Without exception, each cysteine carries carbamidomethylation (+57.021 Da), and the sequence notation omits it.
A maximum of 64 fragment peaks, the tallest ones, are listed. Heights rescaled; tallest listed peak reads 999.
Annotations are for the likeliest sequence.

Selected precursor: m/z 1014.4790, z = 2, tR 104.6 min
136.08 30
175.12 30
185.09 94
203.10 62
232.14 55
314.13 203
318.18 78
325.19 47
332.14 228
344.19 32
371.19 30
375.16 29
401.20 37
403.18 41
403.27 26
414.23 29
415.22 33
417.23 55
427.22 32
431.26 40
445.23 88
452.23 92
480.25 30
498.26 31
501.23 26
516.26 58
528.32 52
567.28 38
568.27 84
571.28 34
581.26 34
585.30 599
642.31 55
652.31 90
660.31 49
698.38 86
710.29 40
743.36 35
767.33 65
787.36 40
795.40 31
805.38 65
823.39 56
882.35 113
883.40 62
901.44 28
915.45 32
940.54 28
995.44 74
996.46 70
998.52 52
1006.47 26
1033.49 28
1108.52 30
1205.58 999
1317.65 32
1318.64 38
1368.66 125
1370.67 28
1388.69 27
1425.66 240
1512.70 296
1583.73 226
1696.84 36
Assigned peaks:
175.12  y1
232.14  y2
452.23  y4
581.26  y5
652.31  y6
767.33  y7
882.35  y8
995.44  y9
1108.52  y10
1205.58  y11
1368.66  y12
1425.66  y13
1512.70  y14
1583.73  y15
1696.84  y16
203.10  b2
332.14  b3
445.23  b4
516.26  b5
660.31  b7
823.39  b8
185.09  b2-H2O
314.13  b3-H2O
427.22  b4-H2O
498.26  b5-H2O
585.30  b6-H2O
642.31  b7-H2O
805.38  b8-H2O
417.23  a4
401.20  int EIAS
415.22  int TEIA
136.08  immonium Y
Best candidate: TTEIASGYPLLDDAEGYGR (prob. 50%); TTEIASGYPLIDDAEGYGR (prob. 50%)
Measured neutral mass: 2026.943 Da

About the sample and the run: The proteins underwent trypsin digestion. Measured on Orbitrap Exploris 480 (HCD).